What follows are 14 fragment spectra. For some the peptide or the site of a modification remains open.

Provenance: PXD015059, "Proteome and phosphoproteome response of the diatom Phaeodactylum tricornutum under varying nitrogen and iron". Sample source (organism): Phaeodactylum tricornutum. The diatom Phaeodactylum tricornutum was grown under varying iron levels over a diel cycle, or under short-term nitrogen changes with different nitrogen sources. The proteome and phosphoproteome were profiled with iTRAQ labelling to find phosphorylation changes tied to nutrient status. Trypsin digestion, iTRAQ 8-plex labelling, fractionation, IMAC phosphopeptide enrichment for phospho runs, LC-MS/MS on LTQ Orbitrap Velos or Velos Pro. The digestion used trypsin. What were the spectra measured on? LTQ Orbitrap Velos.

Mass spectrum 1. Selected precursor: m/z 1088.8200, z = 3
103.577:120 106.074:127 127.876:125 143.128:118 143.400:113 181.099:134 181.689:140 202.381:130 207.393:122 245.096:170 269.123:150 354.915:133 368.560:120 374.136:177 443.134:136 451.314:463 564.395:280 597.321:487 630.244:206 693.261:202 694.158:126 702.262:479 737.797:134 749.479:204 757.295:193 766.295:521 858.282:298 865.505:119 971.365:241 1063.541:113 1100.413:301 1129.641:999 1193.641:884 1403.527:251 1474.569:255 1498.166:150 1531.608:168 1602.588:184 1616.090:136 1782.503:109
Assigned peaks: y1 = 451.314 | y4 = 749.479
Best match: (itraq8)-MY(ph)SGSGEEDGDDSDSEDLIEAARK(itraq8), 35%

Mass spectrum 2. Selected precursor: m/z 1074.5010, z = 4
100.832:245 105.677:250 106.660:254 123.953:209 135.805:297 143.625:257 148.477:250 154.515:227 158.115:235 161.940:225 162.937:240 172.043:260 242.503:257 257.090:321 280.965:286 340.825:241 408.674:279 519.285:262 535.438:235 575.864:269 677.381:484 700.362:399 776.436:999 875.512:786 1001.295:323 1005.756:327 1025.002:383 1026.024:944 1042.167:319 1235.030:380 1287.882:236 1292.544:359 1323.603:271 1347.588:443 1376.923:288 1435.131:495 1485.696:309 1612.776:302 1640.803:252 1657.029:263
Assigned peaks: y6 = 700.362 | y27 2+ = 1435.131 | b4 = 677.381 | b5 = 776.436 | b6 = 875.512 | y25-NH3 2+ = 1347.588
Best match: (itraq8)-DVTGVVTGNDYGTQDDEEQANSAGHAEVDESVLNNPSR picked at isotope +1, 40%; else (itraq8)-DVTGVVTGNDYGTQDDEEQAN(deam)SAGHAEVDESVLNNPSR, 10%; else (itraq8)-DVTGVVTGN(deam)DYGTQDDEEQANSAGHAEVDESVLNNPSR, 5%
Deamidation and a 13C precursor both add about 1 Da.

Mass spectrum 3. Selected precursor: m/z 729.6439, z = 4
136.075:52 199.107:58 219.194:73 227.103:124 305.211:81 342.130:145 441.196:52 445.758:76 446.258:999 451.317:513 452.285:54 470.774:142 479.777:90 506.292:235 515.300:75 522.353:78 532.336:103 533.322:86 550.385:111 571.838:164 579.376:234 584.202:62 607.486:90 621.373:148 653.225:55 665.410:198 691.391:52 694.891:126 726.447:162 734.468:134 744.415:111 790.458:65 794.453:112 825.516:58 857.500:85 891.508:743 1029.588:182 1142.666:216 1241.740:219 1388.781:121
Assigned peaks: y1 = 451.317 | y2 = 550.385 | y3 = 665.410 | y4 = 794.453 | y5 = 891.508 | y5 2+ = 446.258 | b2 = 533.322 | b4 = 744.415 | b5 = 857.500 | b7 = 1029.588 | b8 = 1142.666 | b9 = 1241.740 | b10 = 1388.781 | internal PE-CO = 199.107 | internal PE = 227.103 | internal PED = 342.130 | internal PEDV = 441.196 | immonium Y = 136.075 | cleaved tag = 305.211
Best match: (itraq8)-N(deam)LPNLTALVM(ox)YGTDSIPEDVK(itraq8), 70%; else (itraq8)-NLPN(deam)LTALVM(ox)YGTDSIPEDVK(itraq8), 25%
Too few site-determining ions to place the modification firmly.
Organism: Phaeodactylum tricornutum

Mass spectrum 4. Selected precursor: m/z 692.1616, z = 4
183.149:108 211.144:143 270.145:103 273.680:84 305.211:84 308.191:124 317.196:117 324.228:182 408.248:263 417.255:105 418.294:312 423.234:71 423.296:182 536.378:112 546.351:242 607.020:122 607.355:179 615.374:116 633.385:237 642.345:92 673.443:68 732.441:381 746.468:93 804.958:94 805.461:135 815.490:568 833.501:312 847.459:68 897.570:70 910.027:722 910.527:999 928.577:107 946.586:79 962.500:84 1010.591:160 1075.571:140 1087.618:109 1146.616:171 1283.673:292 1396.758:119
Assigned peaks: y3 = 423.234 | y6 = 732.441 | y7 = 847.459 | y8 = 962.500 | y9 = 1075.571 | y10 = 1146.616 | y11 = 1283.673 | y11 2+ = 642.345 | y12 = 1396.758 | y14 2+ = 804.958 | y16 2+ = 910.027 | y16 3+ = 607.020 | b1 = 418.294 | b2 = 546.351 | b3 = 633.385 | b4 = 746.468 | b5 = 833.501 | b6 = 946.586 | b3-H2O = 615.374 | b5-H2O = 815.490 | b6-H2O = 928.577 | internal IP-CO = 183.149 | internal IP = 211.144 | internal IPL = 324.228 | internal PLLV = 423.296 | internal PLLVI = 536.378 | internal PLLVIH = 673.443 | cleaved tag = 305.211 | y16 3+ isotope = 607.355 | y14 2+ isotope = 805.461 | y16 2+ isotope = 910.527
Best match: (itraq8)-IQSLSIPLLVIHALDDPLVTFR picked at isotope +1, 99%
Monoisotopic mass: 2763.6205 Da; Organism: Phaeodactylum tricornutum

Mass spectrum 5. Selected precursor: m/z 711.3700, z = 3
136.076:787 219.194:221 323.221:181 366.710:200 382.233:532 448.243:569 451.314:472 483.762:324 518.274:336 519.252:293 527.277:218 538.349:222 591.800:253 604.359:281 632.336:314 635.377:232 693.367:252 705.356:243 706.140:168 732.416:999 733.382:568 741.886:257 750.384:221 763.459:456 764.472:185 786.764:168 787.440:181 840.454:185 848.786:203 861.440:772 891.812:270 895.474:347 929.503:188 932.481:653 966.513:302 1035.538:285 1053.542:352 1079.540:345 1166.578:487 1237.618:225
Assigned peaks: y4 = 519.252 | y5 = 632.336 | y6 = 733.382 | y7 = 861.440 | y8 = 932.481 | y9 = 1079.540 | y10 = 1166.578 | y11 = 1237.618 | b3 = 604.359 | b4 = 732.416 | b5 = 895.474 | b6 = 966.513 | b7 = 1053.542 | b7-H2O = 1035.538 | p-H2O 3+ = 705.356 | immonium Y = 136.076
Best match: (itraq8)-DLAQYASFAQTLQ(deam)QSR, 50%; else (itraq8)-DLAQYASFAQTLQQ(deam)SR, 45%
Too few site-determining ions to place the modification firmly.
Organism: Phaeodactylum tricornutum

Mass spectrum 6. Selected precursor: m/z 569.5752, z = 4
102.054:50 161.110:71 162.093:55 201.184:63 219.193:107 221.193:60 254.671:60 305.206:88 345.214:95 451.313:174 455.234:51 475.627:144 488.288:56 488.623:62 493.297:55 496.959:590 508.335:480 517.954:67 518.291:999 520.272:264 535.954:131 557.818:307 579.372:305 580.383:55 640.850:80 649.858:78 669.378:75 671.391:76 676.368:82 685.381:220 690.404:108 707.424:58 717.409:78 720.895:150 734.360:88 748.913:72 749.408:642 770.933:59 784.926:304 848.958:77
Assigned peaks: y1 = 451.313 | y2 = 508.335 | y2 2+ = 254.671 | y3 = 579.372 | y4 = 707.424 | b3 2+ = 493.297 | b4 2+ = 557.818 | b6 2+ = 649.858 | b7 2+ = 685.381 | b8 2+ = 720.895 | b9 2+ = 749.408 | b10 2+ = 784.926 | b11 2+ = 848.958 | y4-NH3 = 690.404 | b6-H2O 2+ = 640.850 | b7-H2O 2+ = 676.368
Best match: (itraq8)-M(ox)K(itraq8)TQ(deam)PSAAGAQAGK(itraq8), 99%
Monoisotopic mass: 2274.2770 Da; Organism: Phaeodactylum tricornutum

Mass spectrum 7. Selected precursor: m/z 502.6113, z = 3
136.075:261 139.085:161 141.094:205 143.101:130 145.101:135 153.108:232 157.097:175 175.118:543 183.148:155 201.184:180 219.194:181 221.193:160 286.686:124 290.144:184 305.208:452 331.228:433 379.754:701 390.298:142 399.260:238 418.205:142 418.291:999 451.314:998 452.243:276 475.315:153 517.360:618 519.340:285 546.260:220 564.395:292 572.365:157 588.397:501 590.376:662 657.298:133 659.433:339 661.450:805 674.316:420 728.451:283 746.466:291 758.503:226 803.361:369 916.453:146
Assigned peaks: y1 = 175.118 | y2 = 290.144 | y3 = 418.205 | y4 = 546.260 | y5 = 674.316 | y6 = 803.361 | y7 = 916.453 | b1 = 418.291 | b2 = 519.340 | b3 = 590.376 | y5-NH3 = 657.298 | b3-H2O = 572.365 | a1 = 390.298 | cleaved tag = 305.208
Best match: (itraq8)-LTALEQQQN(deam)R, 90%; else (itraq8)-LTALEQQQ(deam)NR, 5%
Too few site-determining ions to place the modification firmly.
Monoisotopic mass: 1504.8152 Da; Organism: Phaeodactylum tricornutum

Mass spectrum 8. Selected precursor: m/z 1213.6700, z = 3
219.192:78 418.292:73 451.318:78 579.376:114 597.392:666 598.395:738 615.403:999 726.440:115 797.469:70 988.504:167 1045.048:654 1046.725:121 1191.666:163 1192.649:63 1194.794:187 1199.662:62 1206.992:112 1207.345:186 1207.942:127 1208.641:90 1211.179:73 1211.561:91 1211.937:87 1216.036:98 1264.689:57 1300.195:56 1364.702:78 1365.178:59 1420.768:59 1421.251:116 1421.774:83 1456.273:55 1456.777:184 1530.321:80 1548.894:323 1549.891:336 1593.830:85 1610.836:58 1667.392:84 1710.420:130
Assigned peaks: y1 = 451.318 | y2 = 579.376 | y3 = 726.440 | y4 = 797.469 | y11 = 1548.894 | b1 = 418.292 | b14 2+ = 988.504 | b15 2+ = 1045.048 | b18 2+ = 1199.662 | b22 2+ = 1420.768 | b23 2+ = 1456.273 | b25 2+ = 1593.830 | p-CH4SO 3+ = 1191.666 | p-H2O 3+ = 1206.992 | b23 2+ isotope = 1456.777 | y11 isotope = 1549.891
Best match: (itraq8)-IAYLQELDAM(ox)HQELLPVLEAELAFQK(itraq8) picked at isotope +2, 85%
Monoisotopic mass: 3635.9734 Da; Organism: Phaeodactylum tricornutum

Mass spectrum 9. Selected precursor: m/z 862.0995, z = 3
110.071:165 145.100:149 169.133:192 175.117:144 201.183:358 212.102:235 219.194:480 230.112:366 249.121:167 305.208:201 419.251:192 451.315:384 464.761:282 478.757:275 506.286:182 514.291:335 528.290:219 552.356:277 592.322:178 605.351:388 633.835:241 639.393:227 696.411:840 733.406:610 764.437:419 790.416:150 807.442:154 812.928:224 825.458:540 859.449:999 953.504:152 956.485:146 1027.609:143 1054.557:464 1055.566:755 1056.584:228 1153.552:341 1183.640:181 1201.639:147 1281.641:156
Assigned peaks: y1 = 451.315 | y2 = 552.356 | y3 = 639.393 | y4 = 696.411 | y5 = 825.458 | y6 = 953.504 | y7 = 1054.557 | y8 = 1201.639 | b1 = 419.251 | b2 = 506.286 | b3 = 605.351 | b4 = 733.406 | b5 = 790.416 | b8 = 1153.552 | y5-H2O = 807.442 | y8-H2O 2+ = 592.322 | b6-H3PO4 = 859.449 | b7-H3PO4 = 956.485 | b8-H3PO4 = 1055.566 | b9-H3PO4 = 1183.640 | internal QT-H2O = 212.102 | internal QT = 230.112 | internal TF = 249.121 | cleaved tag = 305.208
Best match: (itraq8)-NSVQGS(ph)PVQTFTQEGSTK(itraq8) picked at isotope +1, 98%
Monoisotopic mass: 2582.2839 Da; Organism: Phaeodactylum tricornutum

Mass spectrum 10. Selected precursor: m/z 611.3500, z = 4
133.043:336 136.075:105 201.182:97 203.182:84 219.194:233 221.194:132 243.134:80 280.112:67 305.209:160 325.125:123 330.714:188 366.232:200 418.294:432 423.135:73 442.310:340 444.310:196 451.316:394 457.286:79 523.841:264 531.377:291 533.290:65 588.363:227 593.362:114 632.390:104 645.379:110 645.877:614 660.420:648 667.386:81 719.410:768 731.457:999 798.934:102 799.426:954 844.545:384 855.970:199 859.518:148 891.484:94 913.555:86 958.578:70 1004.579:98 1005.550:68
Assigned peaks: y1 = 451.316 | y2 2+ = 442.310 | y3 2+ = 523.841 | y4 2+ = 588.363 | y5 2+ = 645.877 | y6 2+ = 719.410 | y7 2+ = 799.426 | y7 3+ = 533.290 | y8 2+ = 855.970 | y9 2+ = 891.484 | b1 = 418.294 | b2 = 531.377 | b3 = 660.420 | b4 = 731.457 | b5 = 844.545 | b6 = 1004.579 | internal LE = 243.134 | immonium C(cam) = 133.043 | immonium Y = 136.075 | cleaved tag = 305.209
Best match: (itraq8)-LLEALC(cam)FDEYK(itraq8)K(itraq8) picked at isotope +1, 99%
Monoisotopic mass: 2440.3804 Da; Organism: Phaeodactylum tricornutum

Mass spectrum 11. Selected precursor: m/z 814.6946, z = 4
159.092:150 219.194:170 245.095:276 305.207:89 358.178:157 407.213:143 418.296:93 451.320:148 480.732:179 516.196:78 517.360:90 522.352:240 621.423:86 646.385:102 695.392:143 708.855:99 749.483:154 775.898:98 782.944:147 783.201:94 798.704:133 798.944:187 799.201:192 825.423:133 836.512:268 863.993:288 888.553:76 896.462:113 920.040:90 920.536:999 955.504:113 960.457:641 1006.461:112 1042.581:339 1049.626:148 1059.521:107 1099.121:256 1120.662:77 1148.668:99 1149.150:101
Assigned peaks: y7 2+ = 407.213 | y8 = 960.457 | y8 2+ = 480.732 | y9 = 1059.521 | b2 = 517.360 | b13 2+ = 1042.581 | b14 2+ = 1099.121 | b15 2+ = 1148.668 | y8-CH4SO = 896.462
Best match: (itraq8)-VLTSVM(diox)LDK(itraq8)DLPMLVM(ox)PENVAQR, 15%; else (itraq8)-VLTSVMLDK(itraq8)DLPM(diox)LVM(ox)PENVAQR, 15%
Too few site-determining ions to place the modification firmly.

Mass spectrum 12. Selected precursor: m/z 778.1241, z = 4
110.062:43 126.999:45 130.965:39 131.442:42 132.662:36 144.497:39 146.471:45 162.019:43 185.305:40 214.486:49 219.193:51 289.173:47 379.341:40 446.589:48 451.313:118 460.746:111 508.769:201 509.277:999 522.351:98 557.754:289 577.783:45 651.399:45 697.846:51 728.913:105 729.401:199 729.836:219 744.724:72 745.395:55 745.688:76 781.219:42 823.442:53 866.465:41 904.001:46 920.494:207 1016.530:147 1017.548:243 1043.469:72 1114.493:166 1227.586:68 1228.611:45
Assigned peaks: y1 = 451.313 | y2 = 522.351 | y3 = 651.399 | y5 = 823.442 | y6 = 920.494 | y6 2+ = 460.746 | y7 = 1017.548 | y7 2+ = 509.277 | b7 = 1043.469 | b8 = 1114.493 | b9 = 1227.586 | b8-H3PO4 = 1016.530
Best match: (itraq8)-SAS(ph)IGENAIGTTTNTDSSPPGDEAK(itraq8) picked at isotope +1, 60%; else (itraq8)-S(ph)ASIGENAIGTTTNTDSSPPGDEAK(itraq8) picked at isotope +1, 25%
Too few site-determining ions to place the modification firmly.
Organism: Phaeodactylum tricornutum

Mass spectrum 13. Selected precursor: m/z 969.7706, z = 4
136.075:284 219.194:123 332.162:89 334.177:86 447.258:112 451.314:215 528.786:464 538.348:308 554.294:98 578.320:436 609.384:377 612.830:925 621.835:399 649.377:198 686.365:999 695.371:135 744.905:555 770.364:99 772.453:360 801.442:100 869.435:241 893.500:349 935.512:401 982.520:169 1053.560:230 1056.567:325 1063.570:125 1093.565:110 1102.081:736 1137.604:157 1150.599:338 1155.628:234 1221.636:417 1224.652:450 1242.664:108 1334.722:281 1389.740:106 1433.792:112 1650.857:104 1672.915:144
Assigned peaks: y1 = 451.314 | y2 = 538.348 | y3 = 609.384 | y4 = 772.453 | y5 = 935.512 | y6 = 1063.570 | y7 = 1150.599 | y8 = 1221.636 | y9 = 1334.722 | y10 = 1433.792 | y17 2+ = 1053.560 | y18 2+ = 1102.081 | y19 2+ = 1137.604 | b4 = 649.377 | b6 = 893.500 | b7 = 1056.567 | b8 = 1155.628 | b9 = 1242.664 | b10 = 1389.740 | b13 = 1672.915 | y18-NH3 2+ = 1093.565 | b9-H2O = 1224.652 | internal SPF = 332.162 | internal VSF = 334.177 | internal SFVL = 447.258 | internal PLASNA = 554.294 | immonium Y = 136.075
Best match: (itraq8)-SGISPFYVSFVLAPLASNASEVIASQYYASK(itraq8) picked at isotope +1, 90%; else (itraq8)-SGISPFYVSFVLAPLASN(deam)ASEVIASQYYASK(itraq8), 5%
Deamidation and a 13C precursor both add about 1 Da.
Monoisotopic mass: 3874.0654 Da; Organism: Phaeodactylum tricornutum

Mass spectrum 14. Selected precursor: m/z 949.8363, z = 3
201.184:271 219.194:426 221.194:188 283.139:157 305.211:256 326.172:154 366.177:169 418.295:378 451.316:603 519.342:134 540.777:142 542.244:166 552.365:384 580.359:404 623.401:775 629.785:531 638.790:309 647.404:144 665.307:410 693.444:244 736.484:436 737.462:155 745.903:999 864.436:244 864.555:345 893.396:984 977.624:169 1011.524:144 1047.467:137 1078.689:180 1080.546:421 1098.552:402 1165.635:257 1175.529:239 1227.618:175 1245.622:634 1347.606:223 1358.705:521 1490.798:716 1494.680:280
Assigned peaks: none made
Best match: unassigned